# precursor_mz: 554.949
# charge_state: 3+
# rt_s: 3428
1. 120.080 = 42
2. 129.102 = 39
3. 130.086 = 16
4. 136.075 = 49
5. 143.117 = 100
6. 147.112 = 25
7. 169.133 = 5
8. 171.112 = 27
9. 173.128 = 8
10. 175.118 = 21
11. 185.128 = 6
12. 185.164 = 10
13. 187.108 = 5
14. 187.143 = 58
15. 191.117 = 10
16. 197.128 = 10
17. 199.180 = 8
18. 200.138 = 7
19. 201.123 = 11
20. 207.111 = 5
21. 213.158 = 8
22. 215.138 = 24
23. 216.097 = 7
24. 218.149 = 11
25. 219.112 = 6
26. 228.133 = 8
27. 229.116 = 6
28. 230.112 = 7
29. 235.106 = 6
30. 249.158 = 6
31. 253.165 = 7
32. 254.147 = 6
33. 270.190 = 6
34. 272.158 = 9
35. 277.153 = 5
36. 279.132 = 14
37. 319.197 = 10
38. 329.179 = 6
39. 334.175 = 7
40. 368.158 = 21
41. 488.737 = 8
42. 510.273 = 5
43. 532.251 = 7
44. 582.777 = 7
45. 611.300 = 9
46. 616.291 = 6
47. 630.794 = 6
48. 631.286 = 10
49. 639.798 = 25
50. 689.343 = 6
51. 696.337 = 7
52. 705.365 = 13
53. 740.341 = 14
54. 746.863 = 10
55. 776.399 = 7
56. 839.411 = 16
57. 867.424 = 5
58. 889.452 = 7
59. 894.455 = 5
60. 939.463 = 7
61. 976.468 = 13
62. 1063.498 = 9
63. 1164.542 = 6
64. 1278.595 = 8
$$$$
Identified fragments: {"147.112": "y1", "218.149": "y2", "319.197": "y3", "611.300": "y5", "740.341": "y6", "839.411": "y7", "976.468": "y8", "488.737": "y8++", "1063.498": "y9", "532.251": "y9++", "1164.542": "y10", "582.777": "y10++", "1278.595": "y11", "639.798": "y11++", "696.337": "y12++", "746.863": "y13++", "171.112": "b2", "272.158": "b3", "129.102": "y1-H2O", "130.086": "y1-NH3", "200.138": "y2-H2O", "201.123": "y2-NH3", "630.794": "y11-H2O++", "631.286": "y11-NH3++", "254.147": "b3-H2O", "143.117": "a2", "187.143": "int IT-CO", "197.128": "int IT-H2O", "215.138": "int IT", "216.097": "int NT", "228.133": "int IN", "229.116": "int VE", "329.179": "int TIN", "136.075": "imm Y"}
Sequence: GITINTSHVEYETAK
Confidence: firm, 99%
Mods: none
Bond coverage: 12 of 14
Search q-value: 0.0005
Neutral mass: 1661.825 Da
Order not fixed by the main ion series: G1-I2, Y11-E12

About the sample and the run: The digest was prepared with trypsin. Fragmentation was carried out by HCD, with Q Exactive Plus as the instrument.